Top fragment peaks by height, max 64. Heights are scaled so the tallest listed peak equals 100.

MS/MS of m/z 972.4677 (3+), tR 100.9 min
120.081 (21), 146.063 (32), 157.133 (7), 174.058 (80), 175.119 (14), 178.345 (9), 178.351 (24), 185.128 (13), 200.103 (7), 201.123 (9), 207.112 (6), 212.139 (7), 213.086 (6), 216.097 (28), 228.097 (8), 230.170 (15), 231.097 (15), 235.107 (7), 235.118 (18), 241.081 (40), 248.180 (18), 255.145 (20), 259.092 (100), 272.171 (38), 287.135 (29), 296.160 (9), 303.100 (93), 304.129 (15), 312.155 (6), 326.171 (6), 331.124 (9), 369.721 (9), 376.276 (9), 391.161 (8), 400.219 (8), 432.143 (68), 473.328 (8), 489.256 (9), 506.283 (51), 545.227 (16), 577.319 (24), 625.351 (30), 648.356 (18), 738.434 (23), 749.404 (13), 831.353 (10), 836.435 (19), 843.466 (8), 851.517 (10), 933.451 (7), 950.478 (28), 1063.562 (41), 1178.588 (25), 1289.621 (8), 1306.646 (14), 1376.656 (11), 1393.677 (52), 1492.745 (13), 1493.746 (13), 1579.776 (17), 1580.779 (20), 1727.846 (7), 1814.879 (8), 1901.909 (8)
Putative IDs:
1. [Acetyl]-MEELSQALASSFSVSQDLNSTAAPHPR	confident
PTMs: acetylation on the N-terminus
Chemical formula: C123H195N35O45S
Monoisotopic mass: 2914.3767 Da
Precursor error: +1.6 ppm
Backbone bonds with an ion: 19 of 26
Precursor neutral mass: 2914.381 Da
Residues the ladder does not order: S5-A7, L8-F12, P24-H25
Peak assignments: 120.081 (immonium F), 146.063 (a1), 157.133 (internal-AL-28), 174.058 (b1), 175.119 (y1), 185.128 (internal-AL), 200.103 (internal-QA), 201.123 (internal-LS), 207.112 (internal-SF-28), 216.097 (internal-SQ), 231.097 (internal-EE-28), 235.107 (internal-SF), 235.118 (internal-PH), 241.081 (internal-EE-18), 255.145 (y2-17), 259.092 (internal-EE), 272.171 (y2), 287.135 (internal-SQA), 303.100 (b2), 331.124 (internal-SQD), 400.219 (internal-LSQA), 432.143 (b3), 489.256 (y4-17), 506.283 (y4), 545.227 (b4), 577.319 (y5), 648.356 (y6), 749.404 (y7), 831.353 (b7), 836.435 (y8), 933.451 (y9-17), 950.478 (y9), 1063.562 (y10), 1178.588 (y11), 1289.621 (y12-17), 1306.646 (y12), 1376.656 (y13-17), 1393.677 (y13), 1492.745 (y14), 1493.746 (y14 isotope), 1579.776 (y15), 1580.779 (y15 isotope)

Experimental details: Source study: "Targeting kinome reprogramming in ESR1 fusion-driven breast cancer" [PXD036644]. Species in the dataset: Homo sapiens and Mus musculus. The study profiles proteome, phosphoproteome and enriched kinome of estrogen receptor-positive breast cancer patient-derived xenograft tumors, including ESR1 fusion-driven models, to find kinase reprogramming that could be targeted. Tumors were compared in multiplexed TMT experiments with deep fractionation and by targeted kinobead assays. The sample: material: patient-derived xenograft tumor; clinical group: ER-positive breast cancer; fraction: 04. For digestion, trypsin was used. The instrument in this experiment was LTQ Orbitrap; ions were fragmented by HCD.